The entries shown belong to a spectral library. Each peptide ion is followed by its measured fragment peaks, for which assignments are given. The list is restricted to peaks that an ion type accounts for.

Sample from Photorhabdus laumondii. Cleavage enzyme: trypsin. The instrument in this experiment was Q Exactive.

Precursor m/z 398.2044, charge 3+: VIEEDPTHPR
84.045	15	E-H2O immonium
86.097	100	L/I immonium
88.040	5	D immonium
102.056	13	E immonium
110.072	32	H immonium
112.088	3	R-NH3 immonium
158.093	3	y1-NH3
171.113	4	int PT-CO
175.119	17	y1
185.165	66	a2
199.108	5	int PT
205.119	3	y3^2
213.087	7	int DP
213.160	11	b2
215.139	13	int IE-CO
231.098	13	int EE-CO
241.082	14	int EE-H2O
243.134	11	int IE
245.077	3	int ED
259.092	4	int EE
272.172	51	y2
295.164	3	y5-H2O^2
304.169	38	y5^2
356.109	7	int EED-H2O
361.683	10	y6^2
374.120	3	int EED
409.231	14	y3
417.198	6	y7-H2O^2
426.206	3	y7^2
481.720	22	y8-H2O^2
490.725	7	y8^2
510.279	11	y4
607.332	50	y5
722.359	14	y6
851.402	10	y7
980.445	5	y8
Confidence: 0.99

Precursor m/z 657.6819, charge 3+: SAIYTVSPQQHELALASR
136.076	22	Y immonium
159.077	20	b2
173.128	7	int TV-CO
175.119	7	y1
201.123	5	int TV
226.119	7	int PQ
237.123	7	int YT-CO
247.108	7	int YT-H2O
249.160	15	int IY-CO
262.152	5	y2
265.118	9	int YT
272.161	32	b3
277.155	7	int IY
288.156	4	int TVS
333.188	9	y3
354.178	6	int PQQ
360.193	4	int IYT-H2O
378.202	3	int IYT
435.225	4	b4
441.210	3	int SPQQ
446.274	7	y4
448.751	3	y8^2
451.219	4	int YTVS
504.270	5	y9-NH3^2
517.310	11	y5
567.806	3	y10-H2O^2
568.298	7	y10-NH3^2
576.809	5	y10^2
616.826	6	y11-NH3^2
625.337	100	y11^2
630.396	11	y6
659.849	6	y12-H2O^2
660.344	7	y12-NH3^2
668.852	84	y12^2
718.387	25	y13^2
759.436	17	y7
759.904	4	y14-H2O^2
768.911	47	y14^2
801.411	6	b8-H2O
841.438	13	y15-H2O^2
850.442	45	y15^2
896.496	27	y8
1024.555	15	y9
1152.613	5	y10
1249.666	26	y11
1336.696	10	y12
Confidence: 0.99

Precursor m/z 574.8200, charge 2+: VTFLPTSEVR
84.045	5	E-H2O immonium
86.097	37	L/I immonium
102.056	2	E immonium
120.081	55	F immonium
173.129	17	a2
175.119	14	y1
183.113	14	b2-H2O
183.149	4	int LP-CO
201.124	18	b2
211.144	4	int LP
221.128	4	int TF-CO
233.165	12	int FL-CO
249.124	8	int TF
261.161	4	int FL
274.188	8	y2
330.182	53	b3-H2O
344.685	23	y6^2
348.192	10	b3
362.208	3	int TFL
401.229	3	y7^2
490.264	3	y4
591.304	6	y5
670.349	3	y6-H2O
671.339	4	y6-NH3
688.363	100	y6
801.447	15	y7
948.517	22	y8
1049.564	4	y9
Confidence: 0.99

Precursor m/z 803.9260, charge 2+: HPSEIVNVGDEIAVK
129.103	9	y1-H2O
130.087	8	y1-NH3
147.113	20	y1
185.092	3	int PS
235.119	100	b2
245.077	2	int DE
246.182	15	y2
296.125	4	int PSE-H2O
302.098	4	int GDE
304.141	5	b3-H2O
314.135	9	int PSE
317.219	16	y3
427.219	8	int PSEI
430.303	7	y4
433.184	2	b4-H2O
438.733	3	b8^2
451.194	3	b4
524.757	3	b10^2
526.289	4	int PSEIV
559.347	8	y5
564.278	4	b5
580.273	8	b11-H2O^2
589.279	7	b11^2
636.813	3	b12-H2O^2
640.333	2	int PSEIVN
663.347	7	b6
731.394	15	y7
735.396	14	y14^2
794.921	93	p-H2O^2
830.462	6	y8
858.446	3	b8-H2O
876.459	7	b8
944.507	13	y9
1030.498	5	b10-H2O
1043.574	12	y10
1048.508	4	b10
1156.661	5	y11
1159.539	11	b11-H2O
1177.550	15	b11
1272.625	3	b12-H2O
1285.704	7	y12
1290.641	3	b12
1343.663	6	b13-H2O
1354.726	8	y13-H2O
1361.671	6	b13
1372.735	24	y13
1442.730	3	b14-H2O
1460.741	3	b14
1469.787	10	y14
Confidence: 0.99

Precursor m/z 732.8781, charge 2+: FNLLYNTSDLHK
110.072	6	H immonium
120.081	36	F immonium
129.103	3	y1-H2O
130.087	3	y1-NH3
136.076	5	Y immonium
147.113	5	y1
199.181	6	int LL-CO
200.139	4	int NL-CO
227.176	4	int LL
228.134	4	int NL
234.124	6	a2
245.092	9	b2-NH3
251.150	3	int LH
262.119	100	b2
266.161	6	y2-H2O
284.172	17	y2
341.219	5	int NLL
347.207	3	a3
357.193	2	b3-H2O
358.177	2	b3-NH3
375.203	49	b3
397.256	9	y3
460.293	3	a4
471.260	1	b4-NH3
488.288	5	b4
489.238	2	y8^2
512.285	3	y4
545.782	2	y9^2
599.317	6	y5
602.324	2	y10^2
682.355	2	y6-H2O
700.362	9	y6
724.367	2	p-NH3^2
796.401	3	y7-H2O
797.382	4	y7-NH3
814.407	27	y7
959.459	7	y8-H2O
960.449	6	y8-NH3
977.470	60	y8
1072.548	3	y9-H2O
1073.537	3	y9-NH3
1090.553	32	y9
1203.638	12	y10
Confidence: 0.99